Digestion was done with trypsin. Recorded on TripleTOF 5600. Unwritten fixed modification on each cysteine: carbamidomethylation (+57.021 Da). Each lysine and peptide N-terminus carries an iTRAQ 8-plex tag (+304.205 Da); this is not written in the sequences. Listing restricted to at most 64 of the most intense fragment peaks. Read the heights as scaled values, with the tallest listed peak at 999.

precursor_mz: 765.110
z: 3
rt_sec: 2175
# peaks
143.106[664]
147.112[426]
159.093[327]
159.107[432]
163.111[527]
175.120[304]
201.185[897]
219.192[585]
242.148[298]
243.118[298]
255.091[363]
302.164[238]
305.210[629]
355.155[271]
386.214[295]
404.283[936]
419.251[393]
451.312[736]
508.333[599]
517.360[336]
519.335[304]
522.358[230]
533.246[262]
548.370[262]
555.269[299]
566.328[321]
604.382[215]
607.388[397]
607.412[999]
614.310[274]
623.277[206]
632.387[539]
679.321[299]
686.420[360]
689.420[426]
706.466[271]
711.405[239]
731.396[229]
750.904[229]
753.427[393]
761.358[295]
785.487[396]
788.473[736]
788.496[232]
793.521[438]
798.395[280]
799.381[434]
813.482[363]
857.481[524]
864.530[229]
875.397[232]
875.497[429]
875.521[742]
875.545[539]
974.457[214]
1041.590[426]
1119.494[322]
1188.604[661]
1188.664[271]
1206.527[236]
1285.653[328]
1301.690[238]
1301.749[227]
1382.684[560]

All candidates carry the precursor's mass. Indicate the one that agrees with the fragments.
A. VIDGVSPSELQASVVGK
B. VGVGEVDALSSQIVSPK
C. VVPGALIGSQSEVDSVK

Choice A (VIDGVSPSELQASVVGK). Per candidate, the matched b and y ions number 15 for A, 3 for B and 2 for C.

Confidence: very high
Fragment annotation: y1 at 451.312, y2 at 508.333, y3 at 607.412, y4 at 706.466, y5 at 793.521, y6 at 864.530, y12^2+ at 753.427, b1 at 404.283, b2 at 517.360, b3 at 632.387, b4 at 689.420, b5 at 788.473, b6 at 875.521, b9 at 1188.664, b10 at 1301.749, b8-H2O at 1041.590, whole tag at 305.210